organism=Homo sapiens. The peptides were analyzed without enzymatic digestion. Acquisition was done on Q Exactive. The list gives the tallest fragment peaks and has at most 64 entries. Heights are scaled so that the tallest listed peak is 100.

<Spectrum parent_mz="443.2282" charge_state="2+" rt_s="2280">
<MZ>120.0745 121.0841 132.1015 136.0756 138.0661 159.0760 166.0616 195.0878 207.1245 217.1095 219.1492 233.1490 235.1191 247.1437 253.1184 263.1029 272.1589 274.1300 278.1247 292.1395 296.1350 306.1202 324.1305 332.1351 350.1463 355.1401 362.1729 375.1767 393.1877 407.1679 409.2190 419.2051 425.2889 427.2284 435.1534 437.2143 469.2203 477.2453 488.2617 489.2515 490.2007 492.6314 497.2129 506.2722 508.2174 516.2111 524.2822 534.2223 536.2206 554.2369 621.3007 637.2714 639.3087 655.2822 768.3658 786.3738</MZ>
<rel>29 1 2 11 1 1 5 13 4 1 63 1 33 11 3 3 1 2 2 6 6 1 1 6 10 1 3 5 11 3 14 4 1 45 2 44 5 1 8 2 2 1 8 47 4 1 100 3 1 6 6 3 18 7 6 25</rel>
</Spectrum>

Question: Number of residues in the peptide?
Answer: Its length is 8 residues.

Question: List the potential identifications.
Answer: VFDPHGTL
Confidence: 0.99

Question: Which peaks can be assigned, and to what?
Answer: y1+ = 132.1015, internal-GT = 159.0760, internal-HG = 195.0878, internal-PH-CO = 207.1245, a2+ = 219.1492, y2+ = 233.1490, internal-PH = 235.1191, b2+ = 247.1437, internal-FD = 263.1029, y3-H2O+ = 272.1589, internal-HGT-H2O = 278.1247, internal-PHG = 292.1395, internal-HGT = 296.1350, internal-DPH = 350.1463, b3+ = 362.1729, internal-PHGT = 393.1877, internal-DPHG = 407.1679, y4-H2O+ = 409.2190, y4+ = 427.2284, internal-FDPH = 497.2129, y5-H2O+ = 506.2722, y5+ = 524.2822, y6-H2O+ = 621.3007, y6+ = 639.3087, y7-H2O+ = 768.3658, y7+ = 786.3738

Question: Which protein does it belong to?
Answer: Structural maintenance of chromosomes protein 2 (SMC2, O95347), residues 656 to 663.